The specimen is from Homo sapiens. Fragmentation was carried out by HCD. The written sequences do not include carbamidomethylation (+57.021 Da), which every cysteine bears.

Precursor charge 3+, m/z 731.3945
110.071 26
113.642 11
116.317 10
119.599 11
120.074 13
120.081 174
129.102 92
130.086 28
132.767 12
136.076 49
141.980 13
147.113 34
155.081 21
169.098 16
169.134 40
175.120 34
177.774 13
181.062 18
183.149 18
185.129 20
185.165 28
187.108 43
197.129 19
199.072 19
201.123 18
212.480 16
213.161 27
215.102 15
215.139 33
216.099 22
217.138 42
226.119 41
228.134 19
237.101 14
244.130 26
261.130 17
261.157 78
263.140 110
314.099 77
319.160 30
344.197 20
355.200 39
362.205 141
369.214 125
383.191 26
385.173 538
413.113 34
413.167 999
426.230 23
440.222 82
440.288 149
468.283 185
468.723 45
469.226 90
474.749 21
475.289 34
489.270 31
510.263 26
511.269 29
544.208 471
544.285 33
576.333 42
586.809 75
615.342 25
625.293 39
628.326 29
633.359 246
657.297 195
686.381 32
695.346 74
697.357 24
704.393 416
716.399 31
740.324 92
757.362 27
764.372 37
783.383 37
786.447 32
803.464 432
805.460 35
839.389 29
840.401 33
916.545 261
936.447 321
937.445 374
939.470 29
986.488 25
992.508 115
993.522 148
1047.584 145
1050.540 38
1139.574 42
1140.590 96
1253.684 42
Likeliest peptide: FRASPRQSDVMIVAGTLTNK isolated at M+1 (confidence 0.85) or FRASPRQ(deam)SDVMIVAGTLTNK (confidence 0.05)
Formula: C94H159N29O29S
Theoretical neutral mass: 2190.1579 Da
Bond coverage: 10 of 19
Source protein: NADH dehydrogenase [ubiquinone] iron-sulfur protein 7, mitochondrial (NDUFS7, O75251)
Protein positions: 110-129
Species: Homo sapiens
Residues the ladder does not order: F1-V10
Assignments for the leading candidate: F immonium = 120.081; y1-H2O+ = 129.102; y1-NH3+ = 130.086; y1+ = 147.113; VAG internal = 228.134; y2-NH3+ = 244.130; y2+ = 261.157; y3-H2O+ = 344.197; y3+ = 362.205; y4+ = 475.289; y5+ = 576.333; y6-H2O+ = 615.342; y6+ = 633.359; y7-H2O+ = 686.381; y7+ = 704.393; y8-NH3+ = 786.447; y8+ = 803.464; y9+ = 916.545; y10+ = 1047.584